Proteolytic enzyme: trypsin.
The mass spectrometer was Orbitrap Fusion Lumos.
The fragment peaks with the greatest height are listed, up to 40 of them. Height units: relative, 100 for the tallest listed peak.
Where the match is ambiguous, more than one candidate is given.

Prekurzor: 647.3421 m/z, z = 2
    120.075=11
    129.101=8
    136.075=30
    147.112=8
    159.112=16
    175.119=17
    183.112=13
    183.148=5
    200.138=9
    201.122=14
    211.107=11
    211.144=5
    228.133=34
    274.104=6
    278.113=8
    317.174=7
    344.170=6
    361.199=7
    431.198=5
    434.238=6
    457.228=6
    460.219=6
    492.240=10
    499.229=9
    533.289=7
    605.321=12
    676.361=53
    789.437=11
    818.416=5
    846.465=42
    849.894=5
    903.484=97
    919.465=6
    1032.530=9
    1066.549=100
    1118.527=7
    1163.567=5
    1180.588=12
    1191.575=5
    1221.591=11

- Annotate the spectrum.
  y9 1066.549; y8 903.484; y5 676.361; y7 846.465; b2 228.133; imm Y 136.075; y1 175.119; y10 1180.588; y4 605.321; b2-NH3 211.107; y6 789.437; y3 492.240; a2 200.138; NY internal 278.113; y2 361.199; y2-NH3 344.170; y10-NH3 1163.567

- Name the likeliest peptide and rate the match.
  LNYGGIALMWR
Confidence in the match: 0.99

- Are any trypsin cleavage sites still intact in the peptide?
  No, none.

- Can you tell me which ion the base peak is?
  The peak at m/z 1066.549 is assigned to y9, which represents the last 9 residues (YGGIALMWR), charge 1+.